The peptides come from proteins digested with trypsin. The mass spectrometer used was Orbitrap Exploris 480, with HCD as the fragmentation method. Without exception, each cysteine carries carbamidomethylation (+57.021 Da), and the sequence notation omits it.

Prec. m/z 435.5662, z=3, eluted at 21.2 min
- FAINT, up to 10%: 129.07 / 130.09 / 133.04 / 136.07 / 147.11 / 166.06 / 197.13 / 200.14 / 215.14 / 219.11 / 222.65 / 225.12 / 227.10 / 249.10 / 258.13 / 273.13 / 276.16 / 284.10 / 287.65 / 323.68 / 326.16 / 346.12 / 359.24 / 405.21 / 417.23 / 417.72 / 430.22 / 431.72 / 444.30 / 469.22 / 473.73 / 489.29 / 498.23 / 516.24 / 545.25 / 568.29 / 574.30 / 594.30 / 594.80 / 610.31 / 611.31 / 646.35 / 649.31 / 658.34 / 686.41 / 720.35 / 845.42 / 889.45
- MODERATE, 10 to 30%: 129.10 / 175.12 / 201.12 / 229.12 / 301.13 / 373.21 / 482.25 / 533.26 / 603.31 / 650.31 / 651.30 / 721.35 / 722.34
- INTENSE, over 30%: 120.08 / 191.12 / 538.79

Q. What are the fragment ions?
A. y1 +R (175.12); y3 +RL (444.30); y3++ (222.65); y5 +SD (646.35); y5++ (323.68); y7++ +TD (431.72); y8++ +T (482.25); y9++ +L (538.79); y10++ +E (603.31); b2 +VE (229.12); y7-NH3 (845.42); y8-NH3++ (473.73); y10-H2O++ (594.30); y10-NH3++ (594.80); a2 (201.12)

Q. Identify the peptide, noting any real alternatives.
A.
- VELTTDSDRLR (confidence 99%)

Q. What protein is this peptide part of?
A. Segment polarity protein dishevelled homolog mig-5 (mig-5, Q22227), residues 67 to 77.

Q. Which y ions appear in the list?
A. y1, y3, y5, y7, y8, y9 and y10.